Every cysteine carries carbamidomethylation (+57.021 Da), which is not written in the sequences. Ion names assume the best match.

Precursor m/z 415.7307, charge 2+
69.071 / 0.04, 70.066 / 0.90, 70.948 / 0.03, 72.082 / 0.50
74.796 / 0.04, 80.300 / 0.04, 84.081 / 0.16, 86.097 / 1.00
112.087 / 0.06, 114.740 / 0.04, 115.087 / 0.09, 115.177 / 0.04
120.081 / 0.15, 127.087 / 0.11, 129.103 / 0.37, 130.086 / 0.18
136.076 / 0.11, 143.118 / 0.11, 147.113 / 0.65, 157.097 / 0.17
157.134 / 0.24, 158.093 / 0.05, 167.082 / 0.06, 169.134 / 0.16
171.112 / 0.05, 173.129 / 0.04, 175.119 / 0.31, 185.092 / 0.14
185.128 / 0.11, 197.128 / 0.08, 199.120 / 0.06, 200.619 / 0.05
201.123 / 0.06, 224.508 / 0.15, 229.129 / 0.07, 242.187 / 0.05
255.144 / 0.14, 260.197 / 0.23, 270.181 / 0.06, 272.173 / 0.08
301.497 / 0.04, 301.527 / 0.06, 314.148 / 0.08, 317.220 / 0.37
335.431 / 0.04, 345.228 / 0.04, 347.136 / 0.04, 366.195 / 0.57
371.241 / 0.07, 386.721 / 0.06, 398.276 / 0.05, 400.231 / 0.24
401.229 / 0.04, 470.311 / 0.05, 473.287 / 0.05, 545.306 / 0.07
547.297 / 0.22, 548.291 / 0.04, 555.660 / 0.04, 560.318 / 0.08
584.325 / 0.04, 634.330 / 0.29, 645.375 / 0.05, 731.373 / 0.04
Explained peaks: {"y1": 175.119, "y3": 400.231, "y4": 547.297, "y5": 634.330, "y6++": 366.195, "b2": 197.128, "y1-NH3": 158.093, "a2": 169.134, "immonium P": 70.066, "immonium V": 72.082, "immonium R-NH3": 112.087, "immonium F": 120.081}
Call: VPSFPQR
Assignment confidence: near certain
Also possible: none found
Modifications: none; Monoisotopic mass: 829.4446 Da; Bond coverage: 5 of 6; Order not shown by the fragments: P5-Q6

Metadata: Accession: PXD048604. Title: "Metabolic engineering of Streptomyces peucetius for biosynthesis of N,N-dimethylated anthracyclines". Sample organism: Streptomyces peucetius subsp. caesius. Protease used: trypsin. Fragment spectra were generated by HCD and measured on Q Exactive HF.